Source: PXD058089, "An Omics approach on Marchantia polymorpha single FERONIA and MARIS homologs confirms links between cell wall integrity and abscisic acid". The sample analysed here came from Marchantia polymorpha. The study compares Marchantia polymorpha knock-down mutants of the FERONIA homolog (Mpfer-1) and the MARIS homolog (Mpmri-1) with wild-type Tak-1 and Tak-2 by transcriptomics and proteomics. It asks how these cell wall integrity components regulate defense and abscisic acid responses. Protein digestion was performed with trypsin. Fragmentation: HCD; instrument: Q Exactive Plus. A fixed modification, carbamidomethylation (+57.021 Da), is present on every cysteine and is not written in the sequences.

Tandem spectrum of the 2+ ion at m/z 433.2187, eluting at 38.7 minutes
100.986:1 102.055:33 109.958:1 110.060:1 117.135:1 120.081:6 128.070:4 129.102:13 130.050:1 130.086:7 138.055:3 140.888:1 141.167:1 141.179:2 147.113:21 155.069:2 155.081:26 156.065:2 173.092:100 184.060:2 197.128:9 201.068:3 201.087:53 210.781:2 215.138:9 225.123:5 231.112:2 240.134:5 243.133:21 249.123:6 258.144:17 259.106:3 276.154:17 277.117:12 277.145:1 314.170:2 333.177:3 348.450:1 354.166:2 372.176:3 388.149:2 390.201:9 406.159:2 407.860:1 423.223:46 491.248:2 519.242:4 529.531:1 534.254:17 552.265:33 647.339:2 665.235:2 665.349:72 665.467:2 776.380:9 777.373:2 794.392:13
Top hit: AEIEFEK (confident)
Monoisotopic mass: 864.4229 Da; Matched intensity: 87%; Bond coverage: 6 of 6; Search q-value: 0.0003; Protein's organism: Marchantia polymorpha; Observed mass: 864.423 Da; Order taken from the database: none
Fragment assignments: immonium E at 102.055; immonium F at 120.081; y1-H2O at 129.102; y1-NH3 at 130.086; y1 at 147.113; a2 at 173.092; b2 at 201.087; int. EI-CO at 215.138; int. EI-H2O at 225.123; int. EI at 243.133; int. EF-CO at 249.123; y2-H2O at 258.144; int. EF-H2O at 259.106; y2 at 276.154; int. EF at 277.117; b3 at 314.170; y5^2 at 333.177; int. EIE-H2O at 354.166; int. EIE at 372.176; int. EFE-H2O at 388.149; int. IEF at 390.201; int. EFE at 406.159; y3 at 423.223; int. EIEF at 519.242; y4-H2O at 534.254; y4 at 552.265; y5-H2O at 647.339; y5 at 665.349; y6-H2O at 776.380; y6 at 794.392